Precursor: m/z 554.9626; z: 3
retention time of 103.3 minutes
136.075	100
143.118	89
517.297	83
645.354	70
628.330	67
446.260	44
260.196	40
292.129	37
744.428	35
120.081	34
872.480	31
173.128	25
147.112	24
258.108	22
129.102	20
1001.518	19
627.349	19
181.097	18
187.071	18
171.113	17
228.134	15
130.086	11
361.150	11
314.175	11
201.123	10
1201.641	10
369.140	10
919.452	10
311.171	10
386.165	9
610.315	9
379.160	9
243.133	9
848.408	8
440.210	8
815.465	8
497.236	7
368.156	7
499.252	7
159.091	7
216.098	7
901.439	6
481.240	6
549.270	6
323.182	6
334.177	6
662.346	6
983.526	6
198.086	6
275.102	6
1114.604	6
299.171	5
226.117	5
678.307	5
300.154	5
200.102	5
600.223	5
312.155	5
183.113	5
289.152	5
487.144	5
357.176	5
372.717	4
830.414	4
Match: GIYQSLEGAVQAGQ(deam)LK, confident
Modified residues: deamidation on Q14
Mass error: +2.1 ppm
Intensity explained: 83%
Bond coverage: 13 of 15
Observed mass: 1661.866 Da
Residues whose order the peaks leave open: G1-I2, G13-Q14
Peak assignments: imm. Y at 136.08, a2 at 143.12, y5 at 517.30, y6 at 645.35, y6-17 at 628.33, y4 at 446.26, y2 at 260.20, internal-YQ at 292.13, y7 at 744.43, y9 at 872.48, internal-SL-28 at 173.13, y1 at 147.11, internal-EGA at 258.11, y1-18 at 129.10, y10 at 1001.52, internal-EG at 187.07, b2 at 171.11, internal-VQ at 228.13, y1-17 at 130.09, internal-YQS-18 at 361.15, internal-SL at 201.12, y12 at 1201.64, b9 at 919.45, internal-QAGQ(deam) at 386.17, internal-YQS at 379.16, internal-LE at 243.13, b8 at 848.41, y8 at 815.47, internal-QS at 216.10, b9-18 at 901.44, b5 at 549.27, y6(2+) at 323.18, b3 at 334.18, b6 at 662.35, y10-18 at 983.53, internal-QS-18 at 198.09, y11 at 1114.60, internal-AVQ at 299.17, internal-LEG at 300.15, internal-QA at 200.10, internal-SL-18 at 183.11, internal-EGAV at 357.18, y7(2+) at 372.72, b8-18 at 830.41

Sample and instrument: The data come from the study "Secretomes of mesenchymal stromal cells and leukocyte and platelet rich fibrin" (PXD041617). The sample derives from Homo sapiens. Sample details: material: L-PRF conditioned medium; extract: conditioned medium, 3 kDa ultrafiltration. Proteins were proteolysed with trypsin. Instrument: LTQ Orbitrap Elite; fragmentation: HCD.